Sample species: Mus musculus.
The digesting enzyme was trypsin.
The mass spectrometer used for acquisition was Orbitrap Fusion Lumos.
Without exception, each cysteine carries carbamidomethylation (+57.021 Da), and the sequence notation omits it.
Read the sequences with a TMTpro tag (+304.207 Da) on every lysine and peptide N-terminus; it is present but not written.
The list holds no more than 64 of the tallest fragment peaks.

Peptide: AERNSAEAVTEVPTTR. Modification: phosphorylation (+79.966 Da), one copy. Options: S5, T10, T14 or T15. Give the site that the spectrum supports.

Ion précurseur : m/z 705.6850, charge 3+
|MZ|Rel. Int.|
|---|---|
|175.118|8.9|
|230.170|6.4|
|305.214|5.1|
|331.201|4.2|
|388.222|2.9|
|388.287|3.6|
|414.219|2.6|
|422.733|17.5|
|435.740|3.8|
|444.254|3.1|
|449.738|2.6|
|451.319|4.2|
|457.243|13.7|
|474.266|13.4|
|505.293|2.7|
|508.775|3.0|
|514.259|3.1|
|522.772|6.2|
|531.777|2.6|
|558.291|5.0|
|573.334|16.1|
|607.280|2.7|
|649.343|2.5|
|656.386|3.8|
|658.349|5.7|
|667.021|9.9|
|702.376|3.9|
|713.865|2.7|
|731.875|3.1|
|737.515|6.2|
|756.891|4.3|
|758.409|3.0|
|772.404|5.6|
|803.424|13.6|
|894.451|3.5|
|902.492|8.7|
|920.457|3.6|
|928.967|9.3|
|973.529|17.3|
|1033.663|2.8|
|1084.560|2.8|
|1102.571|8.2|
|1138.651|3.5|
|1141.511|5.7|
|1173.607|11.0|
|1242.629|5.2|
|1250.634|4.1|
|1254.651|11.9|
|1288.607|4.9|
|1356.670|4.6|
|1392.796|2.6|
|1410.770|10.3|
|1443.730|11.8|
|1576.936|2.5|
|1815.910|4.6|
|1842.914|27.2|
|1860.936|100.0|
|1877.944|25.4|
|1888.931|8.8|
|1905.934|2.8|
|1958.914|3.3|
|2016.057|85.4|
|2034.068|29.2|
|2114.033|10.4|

The site of modification is S5; the peptide is AERNS(ph)AEAVTEVPTTR. Looking at y(7) at 803.424, y(9) at 973.529 and y(11) at 1173.607, the match is with S5, not with T10. On the basis of y(5) at 573.334, y(7) at 803.424 and y(9) at 973.529, the site that fits is S5, not T14. Fits S5, not T15: y(5) at 573.334, y(7) at 803.424 and y(9) at 973.529.

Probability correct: 99%
Peak identities: 175.118 y(1), 474.266 y(4), 573.334 y(5), 702.376 y(6), 803.424 y(7), 902.492 y(8), 973.529 y(9), 1102.571 y(10), 1173.607 y(11), 505.293 b(2), 331.201 b(3)^2, 388.222 b(4)^2, 607.280 b(8)^2, 457.243 y(4)-NH3, 1084.560 y(10)-H2O, 1242.629 y(12)-H3PO4, 1356.670 y(13)-H3PO4, 756.891 y(14)-H3PO4^2, 758.409 b(4)-NH3, 422.733 b(5)-H3PO4^2, 522.772 b(7)-H3PO4^2, 558.291 b(8)-H3PO4^2, 658.349 b(10)-H3PO4^2, 772.404 b(12)-H3PO4^2, 305.214 tag ion